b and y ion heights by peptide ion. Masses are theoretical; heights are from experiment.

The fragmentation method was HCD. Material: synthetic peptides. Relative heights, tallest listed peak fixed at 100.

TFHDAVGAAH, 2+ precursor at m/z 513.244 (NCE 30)
[156.077,77%] [y1+]
[227.114,19%] [y2+]
[249.123,4%] [b2+]
[298.151,3%] [y3+]
[355.172,16%] [y4+]
[386.182,20%] [b3+]
[389.186,100%] [y8++]
[454.241,12%] [y5+]
[462.720,11%] [y9++]
[501.209,10%] [b4+]
[525.278,18%] [y6+]
[572.246,8%] [b5+]
[640.305,31%] [y7+]
[671.315,6%] [b6+]
[728.336,4%] [b7+]
[777.364,17%] [y8+]
[799.373,8%] [b8+]
[870.410,10%] [b9+]

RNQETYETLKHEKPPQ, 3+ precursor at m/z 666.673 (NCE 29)
[147.076,6%] [y1+]
[244.129,34%] [y2+]
[341.182,100%] [y3+]
[368.193,30%] [y6++]
[399.210,1%] [b3+]
[432.240,9%] [y7++]
[461.207,3%] [b7++]
[469.277,10%] [y4+]
[488.782,4%] [y8++]
[511.731,3%] [b8++]
[528.253,5%] [b4+]
[539.306,10%] [y9++]
[598.320,10%] [y5+]
[629.300,10%] [b5+]
[700.849,6%] [b11++]
[735.378,32%] [y6+]
[765.371,28%] [b12++]
[792.363,8%] [b6+]
[829.418,49%] [b13++]
[863.473,10%] [y7+]
[877.945,14%] [b14++]
[921.406,14%] [b7+]
[1022.454,11%] [b8+]
[1135.538,16%] [b9+]
[1263.633,16%] [b10+]

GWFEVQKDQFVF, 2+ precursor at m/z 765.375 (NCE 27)
[166.086,35%] [y1+]
[244.108,88%] [b2+]
[265.155,68%] [y2+]
[391.176,37%] [b3+]
[412.223,6%] [y3+]
[438.224,4%] [b7++]
[495.738,8%] [b8++]
[520.219,36%] [b4+]
[559.767,29%] [b9++]
[619.287,51%] [b5+]
[633.301,48%] [b10++]
[643.824,3%] [y10++]
[682.835,7%] [b11++]
[747.346,25%] [b6+]
[783.404,27%] [y6+]
[875.441,27%] [b7+]
[911.462,38%] [y7+]
[990.468,19%] [b8+]
[1010.531,38%] [y8+]
[1118.526,79%] [b9+]
[1139.573,27%] [y9+]
[1265.595,100%] [b10+]
[1286.642,21%] [y10+]
[1364.663,8%] [b11+]

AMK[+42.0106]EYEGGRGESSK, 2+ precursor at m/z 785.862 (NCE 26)
[147.113,6%] [y1+]
[203.085,4%] [b2+]
[234.145,6%] [y2+]
[321.177,18%] [y3+]
[373.190,39%] [b3+]
[502.233,27%] [b4+]
[507.241,6%] [y5+]
[665.296,5%] [b5+]
[684.823,100%] [y12++]
[720.363,4%] [y7+]
[750.343,28%] [y13++]
[777.385,72%] [y8+]
[794.339,5%] [b6+]
[906.428,39%] [y9+]
[1064.483,6%] [b9+]
[1069.491,56%] [y10+]
[1198.533,51%] [y11+]
[1250.547,22%] [b11+]
[1337.579,6%] [b12+]
[1368.639,17%] [y12+]
[1424.611,15%] [b13+]

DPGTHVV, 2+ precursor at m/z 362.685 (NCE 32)
[118.086,31%] [y1+]
[213.087,19%] [b2+]
[217.155,26%] [y2+]
[228.134,2%] [y4++]
[254.611,6%] [b5++]
[270.108,5%] [b3+]
[304.145,4%] [b6++]
[305.171,100%] [y6++]
[354.214,36%] [y3+]
[455.261,11%] [y4+]
[508.215,25%] [b5+]
[512.283,76%] [y5+]
[607.283,4%] [b6+]
[609.336,12%] [y6+]

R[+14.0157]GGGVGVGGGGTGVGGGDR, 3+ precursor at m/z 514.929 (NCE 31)
[175.119,10%] [y1+]
[249.643,3%] [b6++]
[280.643,2%] [y6++]
[299.177,9%] [b7++]
[327.688,13%] [b8++]
[342.188,4%] [b4+]
[347.167,2%] [y3+]
[356.198,9%] [b9++]
[384.709,7%] [b10++]
[404.189,13%] [y4+]
[441.257,12%] [b5+]
[461.210,100%] [y5+]
[463.744,4%] [b12++]
[473.720,1%] [y12++]
[492.254,3%] [b13++]
[498.278,81%] [b6+]
[560.279,22%] [y6+]
[597.347,48%] [b7+]
[617.300,54%] [y7+]
[654.368,23%] [b8+]
[711.390,15%] [b9+]
[718.348,12%] [y8+]
[768.411,11%] [b10+]
[775.369,10%] [y9+]
[825.433,14%] [b11+]
[832.391,9%] [y10+]
[889.412,9%] [y11+]
[926.480,3%] [b12+]
[946.434,21%] [y12+]
[983.502,14%] [b13+]

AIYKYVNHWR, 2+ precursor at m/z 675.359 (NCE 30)
[175.119,17%] [y1+]
[185.128,28%] [b2+]
[348.192,5%] [b3+]
[361.198,12%] [y2+]
[498.257,13%] [y3+]
[501.767,39%] [y7++]
[583.299,65%] [y8++]
[612.300,31%] [y4+]
[639.350,9%] [b5+]
[639.841,6%] [y9++]
[711.369,34%] [y5+]
[874.432,100%] [y6+]
[1002.527,30%] [y7+]
[1165.590,28%] [y8+]

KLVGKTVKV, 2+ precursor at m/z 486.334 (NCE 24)
[118.086,1%] [y1+]
[242.186,14%] [b2+]
[246.181,14%] [y2+]
[341.255,9%] [b3+]
[345.250,2%] [y3+]
[365.745,2%] [y7++]
[398.276,1%] [b4+]
[422.287,10%] [y8++]
[427.795,100%] [b8++]
[446.297,5%] [y4+]
[526.371,5%] [b5+]
[574.392,2%] [y5+]
[631.414,20%] [y6+]
[726.487,19%] [b7+]
[730.482,60%] [y7+]
[843.566,46%] [y8+]

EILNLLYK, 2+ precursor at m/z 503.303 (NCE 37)
[147.113,41%] [y1+]
[243.134,13%] [b2+]
[310.176,100%] [y2+]
[356.218,2%] [b3+]
[423.260,41%] [y3+]
[536.344,27%] [y4+]
[650.387,42%] [y5+]
[763.471,38%] [y6+]

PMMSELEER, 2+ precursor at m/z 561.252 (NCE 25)
[175.119,4%] [y1+]
[229.101,54%] [b2+]
[304.162,12%] [y2+]
[360.141,13%] [b3+]
[433.204,5%] [y3+]
[447.173,3%] [b4+]
[512.726,2%] [y8++]
[546.288,11%] [y4+]
[576.216,3%] [b5+]
[675.331,9%] [y5+]
[689.300,3%] [b6+]
[762.363,46%] [y6+]
[818.342,4%] [b7+]
[893.403,100%] [y7+]
[1024.444,33%] [y8+]

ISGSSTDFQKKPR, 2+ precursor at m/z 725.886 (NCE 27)
[201.123,9%] [b2+]
[272.172,40%] [y2+]
[400.267,22%] [y3+]
[510.285,5%] [y8++]
[528.362,8%] [y4+]
[553.801,10%] [y9++]
[597.317,16%] [y10++]
[625.828,53%] [y11++]
[648.284,10%] [b7+]
[656.420,8%] [y5+]
[669.344,100%] [y12++]
[803.489,21%] [y6+]
[918.516,11%] [y7+]
[923.411,5%] [b9+]
[1019.563,16%] [y8+]
[1051.505,8%] [b10+]
[1106.595,13%] [y9+]
[1179.600,17%] [b11+]
[1250.649,19%] [y11+]
[1337.681,12%] [y12+]

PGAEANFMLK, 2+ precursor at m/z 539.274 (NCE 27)
[147.113,21%] [y1+]
[155.081,32%] [b2+]
[226.119,21%] [b3+]
[260.197,16%] [y2+]
[355.161,16%] [b4+]
[391.237,11%] [y3+]
[426.198,5%] [b5+]
[538.306,5%] [y4+]
[652.349,11%] [y5+]
[687.310,11%] [b7+]
[723.386,32%] [y6+]
[818.350,11%] [b8+]
[852.428,26%] [y7+]
[923.466,37%] [y8+]
[931.434,11%] [b9+]
[980.487,100%] [y9+]